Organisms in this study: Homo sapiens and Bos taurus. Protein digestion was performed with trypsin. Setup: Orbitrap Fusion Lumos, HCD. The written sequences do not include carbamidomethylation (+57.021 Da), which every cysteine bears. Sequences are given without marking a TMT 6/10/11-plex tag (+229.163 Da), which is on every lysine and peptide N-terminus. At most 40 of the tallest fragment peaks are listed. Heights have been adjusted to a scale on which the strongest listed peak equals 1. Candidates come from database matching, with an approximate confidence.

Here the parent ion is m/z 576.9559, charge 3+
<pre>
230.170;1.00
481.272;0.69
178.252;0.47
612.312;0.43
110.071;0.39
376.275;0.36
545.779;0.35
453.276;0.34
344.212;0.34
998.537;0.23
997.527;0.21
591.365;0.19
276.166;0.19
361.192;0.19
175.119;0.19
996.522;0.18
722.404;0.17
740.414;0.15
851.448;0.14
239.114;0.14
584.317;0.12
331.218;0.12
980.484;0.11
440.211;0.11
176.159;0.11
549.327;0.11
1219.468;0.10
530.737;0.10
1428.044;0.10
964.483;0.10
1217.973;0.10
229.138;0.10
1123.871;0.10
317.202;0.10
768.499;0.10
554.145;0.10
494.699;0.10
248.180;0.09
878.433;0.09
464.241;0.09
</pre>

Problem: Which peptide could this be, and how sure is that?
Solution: NHMHEEMSQK 99%

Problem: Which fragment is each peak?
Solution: 230.170: whole tag; 481.272: b2; 612.312: b3; 110.071: immonium H; 376.275: y1; 453.276: a2; 344.212: b1; 591.365: y3; 722.404: y4; 851.448: y5; 584.317: a3; 980.484: y6; 464.241: b2-NH3